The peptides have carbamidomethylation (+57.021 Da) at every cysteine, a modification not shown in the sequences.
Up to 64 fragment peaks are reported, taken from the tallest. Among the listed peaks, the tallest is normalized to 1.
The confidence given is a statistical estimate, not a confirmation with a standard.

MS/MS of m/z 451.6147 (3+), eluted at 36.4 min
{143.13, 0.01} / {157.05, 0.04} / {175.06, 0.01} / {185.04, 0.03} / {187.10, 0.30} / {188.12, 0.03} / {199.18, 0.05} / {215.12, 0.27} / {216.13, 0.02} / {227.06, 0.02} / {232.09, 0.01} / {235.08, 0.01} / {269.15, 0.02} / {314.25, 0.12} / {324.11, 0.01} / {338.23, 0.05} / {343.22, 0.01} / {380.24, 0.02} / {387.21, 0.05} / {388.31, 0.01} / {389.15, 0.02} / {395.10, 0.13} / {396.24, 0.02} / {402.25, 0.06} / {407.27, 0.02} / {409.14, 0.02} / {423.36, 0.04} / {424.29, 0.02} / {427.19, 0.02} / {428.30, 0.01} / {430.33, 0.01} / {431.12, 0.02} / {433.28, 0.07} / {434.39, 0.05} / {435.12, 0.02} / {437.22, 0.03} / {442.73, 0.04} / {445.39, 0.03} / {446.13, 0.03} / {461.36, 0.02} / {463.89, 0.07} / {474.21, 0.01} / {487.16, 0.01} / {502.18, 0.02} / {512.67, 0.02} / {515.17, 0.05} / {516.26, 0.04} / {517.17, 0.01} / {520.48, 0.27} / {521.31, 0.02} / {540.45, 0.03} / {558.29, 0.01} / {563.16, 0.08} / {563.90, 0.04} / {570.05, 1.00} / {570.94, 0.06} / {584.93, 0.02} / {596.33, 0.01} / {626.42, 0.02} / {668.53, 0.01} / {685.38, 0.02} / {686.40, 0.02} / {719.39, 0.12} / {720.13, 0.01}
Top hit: TLVLIKPDAVQR - 99%
Calculated mass: 1351.8187 Da; Precursor mass error: +2.6 ppm; Matched intensity: 57%; Bonds covered: 6 of 11; Protein match: Nucleoside diphosphate kinase (ndk, U1F9D2); Precursor neutral mass: 1351.822 Da
Fragment ions:
a(2) 187.10
b(2) 215.12
b(3) 314.25
y(3) 402.25
y(8)^2+ 463.89
y(9)^2+ 520.48
b(5) 540.45
y(10)^2+ 570.05
y(6) 685.38

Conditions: Sample origin: Cutibacterium granulosum DSM 20700. For digestion, trypsin was used. Acquisition: CID on Orbitrap Fusion Lumos. Fragments were measured at unit resolution, so match them within 0.5 m/z.